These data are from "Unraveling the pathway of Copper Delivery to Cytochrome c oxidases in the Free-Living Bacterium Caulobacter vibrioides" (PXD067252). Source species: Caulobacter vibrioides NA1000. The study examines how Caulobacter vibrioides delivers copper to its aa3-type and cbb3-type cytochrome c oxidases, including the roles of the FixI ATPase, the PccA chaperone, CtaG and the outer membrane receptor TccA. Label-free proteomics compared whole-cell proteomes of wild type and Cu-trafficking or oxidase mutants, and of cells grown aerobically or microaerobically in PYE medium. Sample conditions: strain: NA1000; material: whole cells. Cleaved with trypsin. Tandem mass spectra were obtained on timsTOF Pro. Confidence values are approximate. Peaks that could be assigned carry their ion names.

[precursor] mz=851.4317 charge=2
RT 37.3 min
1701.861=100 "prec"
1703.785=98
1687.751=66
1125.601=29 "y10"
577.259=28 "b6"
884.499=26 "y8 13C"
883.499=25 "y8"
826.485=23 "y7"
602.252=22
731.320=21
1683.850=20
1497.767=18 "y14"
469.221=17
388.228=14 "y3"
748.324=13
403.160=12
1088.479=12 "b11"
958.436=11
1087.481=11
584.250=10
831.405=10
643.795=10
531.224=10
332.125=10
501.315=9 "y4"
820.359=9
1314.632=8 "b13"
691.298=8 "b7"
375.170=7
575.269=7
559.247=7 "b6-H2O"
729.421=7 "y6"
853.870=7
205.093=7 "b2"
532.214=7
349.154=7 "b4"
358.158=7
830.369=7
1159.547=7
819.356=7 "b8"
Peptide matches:
  GFSGDINQGPDLLVNR (0.99)
Mods: none | Elemental formula: C73H116N22O25 | Theoretical neutral mass: 1700.8482 Da | Precursor mass error: +0.4 ppm | Explained intensity: 46% | Protein match: TonB-dependent receptor (CCNA_01585, A0A0H3C7T0) | Location: 104-119 | Observed mass: 1700.849 Da | Order not shown by the fragments: G1-F2, S3-G4, D5-I6, V14-R16